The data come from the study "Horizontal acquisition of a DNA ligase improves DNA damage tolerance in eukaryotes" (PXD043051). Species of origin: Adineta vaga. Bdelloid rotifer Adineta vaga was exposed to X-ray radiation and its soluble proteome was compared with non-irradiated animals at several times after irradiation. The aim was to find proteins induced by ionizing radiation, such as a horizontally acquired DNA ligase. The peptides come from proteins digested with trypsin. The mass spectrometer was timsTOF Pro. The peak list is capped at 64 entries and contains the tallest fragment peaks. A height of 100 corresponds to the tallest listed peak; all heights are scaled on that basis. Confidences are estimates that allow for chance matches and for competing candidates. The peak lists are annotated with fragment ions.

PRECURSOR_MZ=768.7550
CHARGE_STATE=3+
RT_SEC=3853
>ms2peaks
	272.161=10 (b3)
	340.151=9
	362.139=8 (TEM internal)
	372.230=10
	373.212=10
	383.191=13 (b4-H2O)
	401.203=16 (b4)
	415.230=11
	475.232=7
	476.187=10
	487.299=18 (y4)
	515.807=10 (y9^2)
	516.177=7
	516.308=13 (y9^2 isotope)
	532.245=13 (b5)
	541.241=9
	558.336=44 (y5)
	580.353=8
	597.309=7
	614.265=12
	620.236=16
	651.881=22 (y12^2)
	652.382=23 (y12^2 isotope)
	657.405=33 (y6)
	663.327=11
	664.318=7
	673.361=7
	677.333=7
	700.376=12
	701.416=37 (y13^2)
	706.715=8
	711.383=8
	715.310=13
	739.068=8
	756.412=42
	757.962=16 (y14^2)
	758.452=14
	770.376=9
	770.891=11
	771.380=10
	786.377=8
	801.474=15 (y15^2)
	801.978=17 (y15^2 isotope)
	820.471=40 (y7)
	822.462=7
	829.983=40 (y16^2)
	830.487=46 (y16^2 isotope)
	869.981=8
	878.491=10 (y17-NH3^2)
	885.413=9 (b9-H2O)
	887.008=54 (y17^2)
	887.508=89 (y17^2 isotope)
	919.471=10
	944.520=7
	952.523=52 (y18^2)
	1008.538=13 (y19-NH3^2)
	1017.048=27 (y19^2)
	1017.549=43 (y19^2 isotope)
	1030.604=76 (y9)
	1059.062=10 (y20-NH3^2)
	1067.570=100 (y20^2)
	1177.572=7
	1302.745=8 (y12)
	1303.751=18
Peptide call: AVTEMNGSIVGSKPLYVALAQR
Estimated probability: 0.99
Mods: none | Chemical formula: C101H170N28O31S | Theoretical neutral mass: 2303.2308 Da | Intensity explained: 73% | Observed mass: 2303.243 Da